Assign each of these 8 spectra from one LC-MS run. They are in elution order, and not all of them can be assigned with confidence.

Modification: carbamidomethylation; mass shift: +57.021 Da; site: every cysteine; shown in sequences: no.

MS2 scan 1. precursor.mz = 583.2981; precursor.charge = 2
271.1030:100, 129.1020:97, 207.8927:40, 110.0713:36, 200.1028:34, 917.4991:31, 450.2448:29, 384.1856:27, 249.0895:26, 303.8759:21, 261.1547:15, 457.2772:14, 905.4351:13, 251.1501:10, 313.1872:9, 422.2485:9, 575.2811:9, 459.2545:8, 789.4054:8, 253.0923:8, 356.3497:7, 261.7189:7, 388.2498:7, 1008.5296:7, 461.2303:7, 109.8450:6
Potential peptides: {"TM(ox)KGSSTPVKN": 0.90}
Formula: C47H84N14O18S
Organism: Homo sapiens
Stretches of unproven order: T1-M2, G4-T7, P8-V9, K10-N11
Ions assigned:
b2: 249.0895
y2: 261.1547
b3-CH4SO: 313.1872
y9-H2O^2+: 450.2448
y4: 457.2772
y9^2+: 459.2545
y8: 789.4054
b9: 905.4351
y9: 917.4991

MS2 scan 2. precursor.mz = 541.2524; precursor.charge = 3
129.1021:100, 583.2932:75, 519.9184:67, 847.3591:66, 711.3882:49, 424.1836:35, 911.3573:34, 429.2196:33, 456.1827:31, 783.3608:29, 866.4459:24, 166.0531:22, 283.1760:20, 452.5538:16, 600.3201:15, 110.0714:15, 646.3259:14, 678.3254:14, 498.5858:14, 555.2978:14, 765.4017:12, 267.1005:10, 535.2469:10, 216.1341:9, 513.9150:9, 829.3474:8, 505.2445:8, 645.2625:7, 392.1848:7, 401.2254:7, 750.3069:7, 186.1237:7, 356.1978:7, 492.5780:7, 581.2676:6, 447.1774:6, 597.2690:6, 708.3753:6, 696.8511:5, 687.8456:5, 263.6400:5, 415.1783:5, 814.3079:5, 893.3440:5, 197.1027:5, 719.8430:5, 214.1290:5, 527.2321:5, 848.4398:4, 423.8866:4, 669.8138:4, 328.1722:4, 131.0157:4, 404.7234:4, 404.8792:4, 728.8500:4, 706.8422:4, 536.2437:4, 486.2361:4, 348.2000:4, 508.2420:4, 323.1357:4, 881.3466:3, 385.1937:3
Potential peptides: {"GRNTPGKPM(ox)REDTM(ox)": 0.99}
Formula: C63H108N22O24S2
Organism: Homo sapiens
Stretches of unproven order: G1-R2, M9-D12
Ions assigned:
y1: 166.0531
b2-NH3: 197.1027
b2: 214.1290
b5^2+: 263.6400
y2: 267.1005
int PGK: 283.1760
b3: 328.1722
b7^2+: 356.1978
a4: 401.2254
b8^2+: 404.7234
y7-CH4SO^2+: 424.1836
b4: 429.2196
y7-H2O^2+: 447.1774
y7^2+: 456.1827
p-CH4SO^3+: 519.9184
p-H2O^3+: 535.2469
a6: 555.2978
b6: 583.2932
y10^2+: 597.2690
int PM(ox)RED: 645.2625
b12-NH3^2+: 669.8138
b12^2+: 678.3254
b7: 711.3882
b13-H2O^2+: 719.8430
b13^2+: 728.8500
y6-CH4SO: 750.3069
y6: 814.3079
y7-CH4SO: 847.3591
y7-H2O: 893.3440
y7: 911.3573

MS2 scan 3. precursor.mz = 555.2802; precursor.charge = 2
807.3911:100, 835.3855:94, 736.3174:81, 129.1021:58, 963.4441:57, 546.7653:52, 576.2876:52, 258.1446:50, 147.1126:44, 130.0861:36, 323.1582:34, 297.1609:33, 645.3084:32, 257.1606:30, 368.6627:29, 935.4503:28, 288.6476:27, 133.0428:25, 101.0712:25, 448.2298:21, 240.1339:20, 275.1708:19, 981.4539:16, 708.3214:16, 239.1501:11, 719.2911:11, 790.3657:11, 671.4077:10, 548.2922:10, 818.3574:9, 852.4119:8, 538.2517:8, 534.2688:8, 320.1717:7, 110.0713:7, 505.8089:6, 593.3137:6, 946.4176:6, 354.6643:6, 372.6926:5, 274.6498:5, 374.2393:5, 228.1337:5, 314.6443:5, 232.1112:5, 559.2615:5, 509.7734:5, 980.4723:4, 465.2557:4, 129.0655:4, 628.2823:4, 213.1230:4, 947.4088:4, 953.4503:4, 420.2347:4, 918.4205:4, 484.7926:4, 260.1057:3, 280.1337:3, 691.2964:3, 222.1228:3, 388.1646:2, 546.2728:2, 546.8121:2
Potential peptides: {"RYQQCVQK": 0.99}
Formula: C46H76N16O14S
Organism: Homo sapiens
Stretches of unproven order: none
Ions assigned:
immonium Q: 101.0712
y1-H2O: 129.1021
y1-NH3: 130.0861
immonium C(cam): 133.0428
y1: 147.1126
int VQ: 228.1337
int CV-CO: 232.1112
y2-H2O: 257.1606
y2-NH3: 258.1446
int CV: 260.1057
y2: 275.1708
b4-NH3^2+: 280.1337
b4^2+: 288.6476
b2: 320.1717
y5-NH3^2+: 323.1582
b5^2+: 368.6627
y3: 374.2393
int QCV: 388.1646
a3: 420.2347
b3: 448.2298
y4: 534.2688
p-H2O^2+: 546.2728
p-NH3^2+: 546.7653
a4: 548.2922
b4-NH3: 559.2615
b4: 576.2876
a5: 708.3214
b5-NH3: 719.2911
b5: 736.3174
a6: 807.3911
b6-NH3: 818.3574
b6: 835.3855
a7: 935.4503
b7-NH3: 946.4176
y7: 953.4503
b7: 963.4441

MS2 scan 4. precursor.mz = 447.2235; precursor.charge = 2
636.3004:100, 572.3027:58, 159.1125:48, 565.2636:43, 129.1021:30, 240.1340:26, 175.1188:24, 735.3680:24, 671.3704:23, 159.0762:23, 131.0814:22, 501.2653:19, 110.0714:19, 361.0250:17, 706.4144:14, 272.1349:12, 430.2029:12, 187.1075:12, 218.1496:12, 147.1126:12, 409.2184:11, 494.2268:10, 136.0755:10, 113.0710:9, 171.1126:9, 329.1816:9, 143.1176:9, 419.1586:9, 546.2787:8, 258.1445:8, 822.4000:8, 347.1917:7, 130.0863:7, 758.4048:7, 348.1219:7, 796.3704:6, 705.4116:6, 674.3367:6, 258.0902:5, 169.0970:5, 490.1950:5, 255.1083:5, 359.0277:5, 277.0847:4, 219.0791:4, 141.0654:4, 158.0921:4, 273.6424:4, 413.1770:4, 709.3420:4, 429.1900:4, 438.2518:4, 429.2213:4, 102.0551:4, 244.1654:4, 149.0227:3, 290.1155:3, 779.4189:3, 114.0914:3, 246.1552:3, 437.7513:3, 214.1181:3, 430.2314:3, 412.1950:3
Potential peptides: {"ASVAAM(ox)EAK": 0.99}
Formula: C36H64N10O14S
Organism: Homo sapiens
Stretches of unproven order: none
Ions assigned:
immonium E: 102.0551
y1-H2O: 129.1021
y1-NH3: 130.0863
a2: 131.0814
b2-H2O: 141.0654
y1: 147.1126
b2: 159.0762
y2: 218.1496
b3-H2O: 240.1340
b3: 258.1445
int AAM(ox): 290.1155
b4: 329.1816
y3: 347.1917
int AM(ox)E: 348.1219
int AAM(ox)E: 419.1586
y4-CH4SO: 430.2314
y4: 494.2268
y5-CH4SO: 501.2653
y5: 565.2636
y6-CH4SO: 572.3027
y6: 636.3004
y7-CH4SO: 671.3704
y7: 735.3680
y8-CH4SO: 758.4048
y8: 822.4000
Probable co-eluting peptide: KGNNESYHYAR, charge 3, m/z 446.88; its peaks: y1 175.1188, y2 246.1552, y3 409.2184, y4 546.2787, y5 709.3420, y6 796.3704

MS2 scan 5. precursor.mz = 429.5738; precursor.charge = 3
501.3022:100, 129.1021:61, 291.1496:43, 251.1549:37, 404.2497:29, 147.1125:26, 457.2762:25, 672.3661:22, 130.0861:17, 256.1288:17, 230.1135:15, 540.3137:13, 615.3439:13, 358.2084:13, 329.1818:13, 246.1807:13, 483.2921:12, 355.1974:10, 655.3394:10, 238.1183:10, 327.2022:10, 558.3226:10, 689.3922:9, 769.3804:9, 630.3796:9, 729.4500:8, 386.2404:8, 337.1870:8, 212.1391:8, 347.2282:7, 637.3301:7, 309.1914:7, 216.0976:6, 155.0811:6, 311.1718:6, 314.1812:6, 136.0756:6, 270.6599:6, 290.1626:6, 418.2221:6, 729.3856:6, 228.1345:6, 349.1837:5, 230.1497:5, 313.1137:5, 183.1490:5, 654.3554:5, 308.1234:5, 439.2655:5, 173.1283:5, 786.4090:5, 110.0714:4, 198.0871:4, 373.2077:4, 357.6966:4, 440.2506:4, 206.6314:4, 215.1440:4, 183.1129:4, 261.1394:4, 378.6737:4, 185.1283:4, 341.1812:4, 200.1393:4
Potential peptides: {"KTQVTNNPGTVK": 0.99}
Formula: C54H95N17O19
Organism: Homo sapiens
Stretches of unproven order: K1-T2
Ions assigned:
y1-H2O: 129.1021
y1-NH3: 130.0861
y1: 147.1125
int PG: 155.0811
int TN-H2O: 198.0871
int QV-CO: 200.1393
b2-H2O: 212.1391
int TN: 216.0976
int QV: 228.1345
int TQ: 230.1135
b2: 230.1497
int PGT-H2O: 238.1183
y2: 246.1807
y5^2+: 251.1549
int PGT: 256.1288
b5-H2O^2+: 270.6599
int TQV-H2O: 311.1718
int TQV: 329.1818
b3-NH3: 341.1812
y3: 347.2282
int PGTV: 355.1974
b3: 358.2084
y4-H2O: 386.2404
y4: 404.2497
b4-H2O: 439.2655
b4-NH3: 440.2506
b4: 457.2762
y5-H2O: 483.2921
y5: 501.3022
b5-H2O: 540.3137
b5: 558.3226
y6: 615.3439
b6-H2O: 654.3554
b6-NH3: 655.3394
b6: 672.3661
y7: 729.3856
b7-NH3: 769.3804
b7: 786.4090

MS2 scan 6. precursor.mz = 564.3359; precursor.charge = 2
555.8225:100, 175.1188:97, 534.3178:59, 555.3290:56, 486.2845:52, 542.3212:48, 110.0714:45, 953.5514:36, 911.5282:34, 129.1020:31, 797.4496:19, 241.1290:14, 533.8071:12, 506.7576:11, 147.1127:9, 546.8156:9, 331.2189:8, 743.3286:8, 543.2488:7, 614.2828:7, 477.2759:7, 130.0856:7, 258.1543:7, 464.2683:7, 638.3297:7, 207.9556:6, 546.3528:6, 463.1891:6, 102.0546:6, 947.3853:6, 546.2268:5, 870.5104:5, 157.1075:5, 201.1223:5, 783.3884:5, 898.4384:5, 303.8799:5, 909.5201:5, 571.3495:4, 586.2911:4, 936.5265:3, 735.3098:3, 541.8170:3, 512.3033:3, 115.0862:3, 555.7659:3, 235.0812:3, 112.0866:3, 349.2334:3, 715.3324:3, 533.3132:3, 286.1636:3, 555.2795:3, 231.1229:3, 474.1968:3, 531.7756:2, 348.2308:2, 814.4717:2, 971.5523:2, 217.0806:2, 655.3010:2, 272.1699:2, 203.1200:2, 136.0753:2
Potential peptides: {"TRIVTPERR": 0.80}
Ions assigned:
immonium E: 102.0546
immonium R-NH3: 112.0866
y1-H2O: 157.1075
y1: 175.1188
int VT: 201.1223
b2-NH3: 241.1290
b2: 258.1543
y2: 331.2189
b8^2+: 477.2759
p-H2O^2+: 555.3290
p-NH3^2+: 555.8225
b5: 571.3495
b7: 797.4496
y7: 870.5104
b8-NH3: 936.5265
b8: 953.5514

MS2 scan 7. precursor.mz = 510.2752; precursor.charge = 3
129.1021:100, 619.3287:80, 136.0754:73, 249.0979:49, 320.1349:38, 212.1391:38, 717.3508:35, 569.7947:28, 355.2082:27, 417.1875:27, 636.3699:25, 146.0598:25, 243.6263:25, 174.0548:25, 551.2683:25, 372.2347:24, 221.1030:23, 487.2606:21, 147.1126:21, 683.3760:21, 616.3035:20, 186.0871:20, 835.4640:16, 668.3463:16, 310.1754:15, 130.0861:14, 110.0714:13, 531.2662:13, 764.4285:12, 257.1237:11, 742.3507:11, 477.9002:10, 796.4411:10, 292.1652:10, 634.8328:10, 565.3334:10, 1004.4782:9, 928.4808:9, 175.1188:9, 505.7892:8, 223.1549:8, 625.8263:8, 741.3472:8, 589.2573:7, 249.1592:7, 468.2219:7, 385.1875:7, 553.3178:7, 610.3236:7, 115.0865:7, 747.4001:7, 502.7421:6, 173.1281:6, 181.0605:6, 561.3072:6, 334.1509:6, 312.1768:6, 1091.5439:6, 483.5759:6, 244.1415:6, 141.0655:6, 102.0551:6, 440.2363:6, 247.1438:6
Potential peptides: {"YKVTGLRDGQTYK": 0.90}
Formula: C68H109N19O21
Organism: Homo sapiens
Stretches of unproven order: T4-T11
Ions assigned:
y1-H2O: 129.1021
y1-NH3: 130.0861
immonium Y: 136.0754
y1: 147.1126
b2: 292.1652
y2: 310.1754
b9-NH3^2+: 487.2606
y10^2+: 569.7947
b11^2+: 610.3236
y11^2+: 619.3287
y12^2+: 683.3760

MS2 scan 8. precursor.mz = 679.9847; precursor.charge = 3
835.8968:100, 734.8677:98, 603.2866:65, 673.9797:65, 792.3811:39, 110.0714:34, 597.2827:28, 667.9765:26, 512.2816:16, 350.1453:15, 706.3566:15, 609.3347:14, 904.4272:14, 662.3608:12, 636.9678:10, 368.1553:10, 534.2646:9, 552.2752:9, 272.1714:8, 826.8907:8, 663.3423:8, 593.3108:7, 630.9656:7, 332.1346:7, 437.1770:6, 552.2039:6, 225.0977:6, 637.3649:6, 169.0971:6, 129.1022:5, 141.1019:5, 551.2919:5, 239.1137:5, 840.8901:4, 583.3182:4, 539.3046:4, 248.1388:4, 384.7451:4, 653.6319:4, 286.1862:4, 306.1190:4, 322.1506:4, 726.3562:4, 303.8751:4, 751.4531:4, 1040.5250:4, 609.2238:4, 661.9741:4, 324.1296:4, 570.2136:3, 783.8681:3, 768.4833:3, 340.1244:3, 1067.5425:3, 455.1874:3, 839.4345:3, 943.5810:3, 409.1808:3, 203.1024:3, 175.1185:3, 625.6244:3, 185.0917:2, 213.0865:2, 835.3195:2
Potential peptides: {"ETHSDGPEQCELVQRPR": 0.99}
Formula: C82H132N28O31S
Organism: Homo sapiens
Stretches of unproven order: P7-E8, Q9-E11, L12-R15
Ions assigned:
immonium H: 110.0714
y1: 175.1185
a2: 203.1024
b2-H2O: 213.0865
int HS: 225.0977
int TH: 239.1137
y2: 272.1714
int HSD: 340.1244
b3-H2O: 350.1453
b3: 368.1553
y6^2+: 384.7451
b4-H2O: 437.1770
b4: 455.1874
y4-NH3: 539.3046
b5-H2O: 552.2039
b5: 570.2136
y9^2+: 593.3108
y15^3+: 603.2866
b6-H2O: 609.2238
y16^3+: 636.9678
p-H2O^3+: 673.9797
y11^2+: 706.3566
y12-NH3^2+: 726.3562
y12^2+: 734.8677
y6-NH3: 751.4531
y6: 768.4833
y13-NH3^2+: 783.8681
y13^2+: 792.3811
y14-H2O^2+: 826.8907
b8-H2O: 835.3195
y14^2+: 835.8968
y15^2+: 904.4272
y8-NH3: 1040.5250

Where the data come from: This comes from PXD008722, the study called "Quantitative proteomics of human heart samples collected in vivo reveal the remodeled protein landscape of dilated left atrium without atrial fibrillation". The sample comes from Homo sapiens. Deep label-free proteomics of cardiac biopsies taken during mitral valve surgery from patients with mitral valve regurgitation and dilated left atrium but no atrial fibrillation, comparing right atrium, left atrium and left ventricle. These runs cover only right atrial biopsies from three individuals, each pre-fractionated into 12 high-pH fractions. Experimental condition: material: right atrium biopsy; clinical group: mitral valve regurgitation; fraction: 1. The protein sample was treated with trypsin for digestion. Acquisition: HCD on Q Exactive.